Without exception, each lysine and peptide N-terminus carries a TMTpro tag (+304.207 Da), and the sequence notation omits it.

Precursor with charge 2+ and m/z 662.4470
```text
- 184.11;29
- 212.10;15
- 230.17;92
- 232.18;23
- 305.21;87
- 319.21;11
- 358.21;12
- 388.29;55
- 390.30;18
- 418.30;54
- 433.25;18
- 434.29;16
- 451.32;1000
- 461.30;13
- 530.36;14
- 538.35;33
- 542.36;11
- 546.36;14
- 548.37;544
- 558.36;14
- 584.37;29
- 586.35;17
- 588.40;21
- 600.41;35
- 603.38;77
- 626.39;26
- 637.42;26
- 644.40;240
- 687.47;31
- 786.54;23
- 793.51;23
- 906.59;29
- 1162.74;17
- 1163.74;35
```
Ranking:
* LLGVVSK (very strong)
Modified residues: only the fixed ones
Chemical formula: C49[13C]14H112N10[15N]4O15
Calculated mass: 1322.8783 Da
Intensity explained: 50%
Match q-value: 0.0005
From protein: Insulin receptor (Insr, P15208)
Labelled peaks:
- y1, 451.32
- y2, 538.35
- y3, 637.42
- y5, 793.51
- y6, 906.59
- b1, 418.30
- b3, 588.40
- b4, 687.47
- b5, 786.54
- y1-NH3, 434.29
- a1, 390.30
- tag ion, 305.21

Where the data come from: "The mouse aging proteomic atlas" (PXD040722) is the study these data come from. The biological source of the sample is Mus musculus. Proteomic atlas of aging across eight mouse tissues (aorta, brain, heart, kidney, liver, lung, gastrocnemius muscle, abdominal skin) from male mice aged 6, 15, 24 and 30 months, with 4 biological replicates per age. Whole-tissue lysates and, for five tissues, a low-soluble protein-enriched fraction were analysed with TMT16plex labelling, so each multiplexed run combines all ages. The proteins had been digested by trypsin. The peptides were measured on Orbitrap Fusion Lumos.